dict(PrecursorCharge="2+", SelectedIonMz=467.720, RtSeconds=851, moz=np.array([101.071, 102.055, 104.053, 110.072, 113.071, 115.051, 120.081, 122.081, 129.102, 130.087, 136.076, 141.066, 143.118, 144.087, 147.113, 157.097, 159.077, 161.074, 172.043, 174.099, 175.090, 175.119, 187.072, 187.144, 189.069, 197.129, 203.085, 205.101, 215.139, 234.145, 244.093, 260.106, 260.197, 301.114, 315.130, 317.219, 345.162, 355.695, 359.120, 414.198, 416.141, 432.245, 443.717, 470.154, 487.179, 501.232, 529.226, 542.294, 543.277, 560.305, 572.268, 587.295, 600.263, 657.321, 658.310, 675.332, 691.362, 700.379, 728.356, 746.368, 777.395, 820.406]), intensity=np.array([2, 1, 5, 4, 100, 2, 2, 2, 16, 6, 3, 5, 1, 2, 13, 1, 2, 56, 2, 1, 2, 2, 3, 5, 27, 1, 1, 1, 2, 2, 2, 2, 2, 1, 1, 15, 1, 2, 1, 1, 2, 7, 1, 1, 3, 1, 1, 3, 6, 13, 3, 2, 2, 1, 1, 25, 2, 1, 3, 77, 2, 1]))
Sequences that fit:
1) GMADQDGLK (99%)
Monoisotopic mass: 933.4226 Da; Explained intensity: 65%; Backbone bonds with an ion: 7 of 8; Protein match: Inter-alpha-trypsin inhibitor heavy chain H1 (ITIH1, P19827); Protein positions: 613-621; Taxon: Homo sapiens; Observed mass: 933.425 Da
Ions assigned:
101.071	imm(Q)
104.053	imm(M)
129.102	y1-H2O
130.087	y1-NH3
147.113	y1
159.077	internal-AD-CO
161.074	a2
175.090	internal-MA-CO
187.072	internal-AD
189.069	b2
203.085	internal-MA
244.093	internal-DQ
260.106	b3
260.197	y2
301.114	internal-QDG
315.130	internal-ADQ
317.219	y3
359.120	internal-DQD
414.198	internal-QDGL
416.141	internal-DQDG
432.245	y4
542.294	y5-H2O
543.277	y5-NH3
560.305	y5
657.321	y6-H2O
658.310	y6-NH3
675.332	y6
728.356	y7-H2O
746.368	y7

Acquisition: The sample was sourced from Homo sapiens. Conditions of this sample: material: blood plasma. The protein sample was treated with trypsin for digestion. Precursors were fragmented using HCD.